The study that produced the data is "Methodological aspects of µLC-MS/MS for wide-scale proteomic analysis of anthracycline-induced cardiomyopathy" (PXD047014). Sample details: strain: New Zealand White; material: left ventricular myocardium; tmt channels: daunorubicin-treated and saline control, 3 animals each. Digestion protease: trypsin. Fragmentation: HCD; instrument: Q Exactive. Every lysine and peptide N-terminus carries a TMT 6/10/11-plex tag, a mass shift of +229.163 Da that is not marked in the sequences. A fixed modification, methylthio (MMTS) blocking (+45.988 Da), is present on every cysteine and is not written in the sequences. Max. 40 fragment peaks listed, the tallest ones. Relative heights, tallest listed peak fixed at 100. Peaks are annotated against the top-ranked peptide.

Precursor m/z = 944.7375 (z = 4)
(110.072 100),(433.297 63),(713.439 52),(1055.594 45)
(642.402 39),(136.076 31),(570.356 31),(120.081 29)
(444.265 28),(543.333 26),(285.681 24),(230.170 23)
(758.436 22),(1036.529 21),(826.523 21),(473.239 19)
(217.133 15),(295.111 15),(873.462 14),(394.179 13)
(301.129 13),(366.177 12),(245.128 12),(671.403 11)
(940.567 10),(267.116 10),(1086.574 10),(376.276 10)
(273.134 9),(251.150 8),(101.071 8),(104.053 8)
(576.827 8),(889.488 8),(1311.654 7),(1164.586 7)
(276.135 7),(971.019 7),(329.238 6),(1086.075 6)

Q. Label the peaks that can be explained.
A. imm H (110.072), y_2 (433.297), b_5 (713.439), b_8 (1055.594), b_4 (642.402), imm Y (136.076), y_3 (570.356), imm F (120.081), b_2 (444.265), b_3 (543.333), y_3(2+) (285.681), tag ion (230.170), y_5 (758.436), y_7 (1036.529), b_6 (826.523), int DPFI (473.239), int PF-28 (217.133), int YM (295.111), y_6 (873.462), int YMV (394.179), int HY (301.129), int DLH (366.177), int PF (245.128), y_4 (671.403), b_7 (940.567), int YM-28 (267.116), b_17(2+) iso1 (1086.574), y_1 (376.276), int HY-28 (273.134), int LH (251.150), imm Q (101.071), imm M (104.053), b_14(2+) (889.488), y_9 (1311.654), y_8 (1164.586), int FQ (276.135), b_15(2+) (971.019), b_1 (329.238), b_17(2+) (1086.075)

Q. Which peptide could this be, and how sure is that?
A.
#1 VDVVAINDPFIDLHYMVYMFQYDSTHGK | 90%

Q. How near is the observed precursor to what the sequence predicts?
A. The theoretical m/z is 944.7281, which gives an error of +10.0 ppm.

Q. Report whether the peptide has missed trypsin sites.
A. No site was missed.